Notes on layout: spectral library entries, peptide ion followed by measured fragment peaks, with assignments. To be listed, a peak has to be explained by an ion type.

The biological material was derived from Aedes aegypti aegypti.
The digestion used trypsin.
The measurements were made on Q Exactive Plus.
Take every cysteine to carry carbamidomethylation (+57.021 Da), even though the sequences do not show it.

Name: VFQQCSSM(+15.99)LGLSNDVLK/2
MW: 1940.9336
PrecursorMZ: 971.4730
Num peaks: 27
101.07 69 immonium Q
120.08 42 immonium F
129.10 14 y1-H2O+
130.09 12 y1-NH3+
147.11 32 y1+
219.15 61 a2+
242.19 6 y2-H2O+
247.14 46 b2+
257.12 61 QQ internal
260.20 35 y2+
276.13 39 FQ internal
317.11 8 SND internal
359.26 16 y3+
375.20 57 b3+
404.19 19 FQQ internal
416.18 6 SNDV internal
474.29 13 y4+
503.26 17 b4+
588.34 17 y5+
675.37 66 y6+
788.45 22 y7+
845.47 100 y8+
958.55 43 y9+
1041.59 10 y10-CH4SO+
1105.59 17 y10+
1128.63 20 y11-CH4SO+
1192.62 36 y11+
Chance of being right: 0.99

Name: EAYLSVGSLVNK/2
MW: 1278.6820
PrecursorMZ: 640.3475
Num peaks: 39
102.06 5 a1+
129.10 13 y1-H2O+
136.08 100 immonium Y
147.11 6 y1+
159.11 3 SV-CO internal
169.10 3 SV-H2O internal
173.09 22 a2+
183.08 12 b2-H2O+
183.11 3 LS-H2O internal
187.11 3 SV internal
201.09 45 b2+
201.12 7 LS internal
207.11 3 AY-CO internal
235.11 3 AY internal
240.13 6 GSL-H2O internal
243.14 3 y2-H2O+
244.13 7 y2-NH3+
249.16 16 YL-CO internal
258.14 5 GSL internal
261.16 32 y2+
277.15 6 YL internal
346.14 14 b3-H2O+
346.18 3 YLS-H2O internal
357.21 5 LSVG internal
360.22 15 y3+
364.15 22 b3+
364.19 3 YLS internal
459.22 3 b4-H2O+
473.31 4 y4+
543.31 3 y5-NH3+
546.25 6 b5-H2O+
560.34 7 y5+
617.36 44 y6+
716.43 23 y7+
785.45 3 y8-H2O+
786.44 3 y8-NH3+
803.46 77 y8+
916.54 23 y9+
1079.60 8 y10+
Chance of being right: 0.99

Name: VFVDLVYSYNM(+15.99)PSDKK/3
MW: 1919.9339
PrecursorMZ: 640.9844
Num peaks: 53
120.08 93 immonium F
129.10 5 y1-H2O+
130.09 2 y1-NH3+
136.08 23 immonium Y
147.11 3 y1+
185.16 6 LV-CO internal
187.11 3 y3-NH3++
201.12 16 DL-CO internal
213.16 6 LV internal
215.10 12 VD internal
219.15 100 a2+
223.11 4 YS-CO internal
229.12 25 DL internal
235.14 6 VY-CO internal
247.14 49 b2+
251.10 3 YS internal
263.14 4 VY internal
275.21 12 y2+
328.19 48 VDL internal
346.21 2 b3+
362.17 16 FVD internal
390.23 2 y3+
427.25 8 VDLV internal
428.21 9 PSDK internal
461.24 4 b4+
475.26 9 FVDL internal
491.25 4 DLVY internal
512.18 2 SYNM(+15.99) internal
543.25 4 y9++
546.33 3 a5+
556.31 3 b5-H2O+
574.32 33 b5+
592.78 3 y10-CH4SO++
624.78 11 y10++
657.36 3 y6-CH4SO+
674.31 7 y11++
721.35 5 y6+
730.86 3 y12++
771.40 5 y7-CH4SO+
805.90 2 y14-CH4SO++
818.37 1 y7-NH3+
835.40 10 y7+
837.90 4 y14++
934.46 7 y8-CH4SO+
998.46 10 y8+
1021.49 16 y9-CH4SO+
1068.46 2 y9-NH3+
1085.49 22 y9+
1184.56 23 y10-CH4SO+
1231.52 3 y10-NH3+
1248.55 29 y10+
1283.63 5 y11-CH4SO+
1347.63 5 b11+
Chance of being right: 0.99

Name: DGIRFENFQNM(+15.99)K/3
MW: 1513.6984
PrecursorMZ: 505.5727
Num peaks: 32
101.07 3 immonium Q
102.06 7 immonium E
120.08 82 immonium F
129.10 100 y1-H2O+
130.09 7 y1-NH3+
145.06 8 a2+
147.11 15 y1+
173.06 5 b2+
230.15 3 y2-CH4SO+
258.14 13 a3+
262.09 4 NM(+15.99) internal
294.15 8 y2+
344.19 10 y3-CH4SO+
391.16 4 y3-NH3+
408.19 15 y3+
433.22 4 RFE internal
442.24 7 b4+
472.25 4 y4-CH4SO+
518.24 5 y4-H2O+
519.22 12 y4-NH3+
536.25 9 y4+
547.26 5 RFEN internal
589.31 3 b5+
619.32 4 y5-CH4SO+
683.32 9 y5+
690.36 4 a6+
718.35 16 b6+
797.36 4 y6+
804.40 3 a7+
815.37 6 b7-NH3+
832.39 21 b7+
979.46 4 b8+
Chance of being right: 0.99

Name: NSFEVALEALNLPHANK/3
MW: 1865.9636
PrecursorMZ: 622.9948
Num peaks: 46
102.06 18 immonium E
110.07 25 immonium H
120.08 79 immonium F
129.10 16 y1-H2O+
147.11 11 y1+
157.13 19 AL-CO internal
171.11 11 VA internal
174.09 41 a2+
184.07 6 b2-H2O+
185.13 20 AL internal
201.09 7 EA internal
201.12 16 EV-CO internal
202.08 35 b2+
215.14 9 LE-CO internal
228.13 9 LN internal
229.12 9 EV internal
243.13 16 LE internal
249.12 12 FE-CO internal
261.16 11 y2+
277.12 30 FE internal
282.15 6 EVA-H2O internal
300.15 9 EVA internal
306.16 6 PHA internal
314.17 16 ALE internal
331.14 13 b3-H2O+
332.12 7 b3-NH3+
332.19 17 y3+
349.15 22 b3+
364.15 8 SFE internal
376.19 12 FEV internal
385.21 8 ALEA internal
420.20 6 PHAN internal
447.22 6 FEVA internal
469.25 13 y4+
478.19 11 b4+
549.28 8 y5-NH3+
566.30 100 y5+
679.39 18 y6+
776.40 9 y7-NH3+
793.43 36 y7+
906.51 22 y8+
960.53 7 y9-NH3+
977.55 31 y9+
1106.60 25 y10+
1219.69 9 y11+
1290.72 8 y12+
Chance of being right: 0.99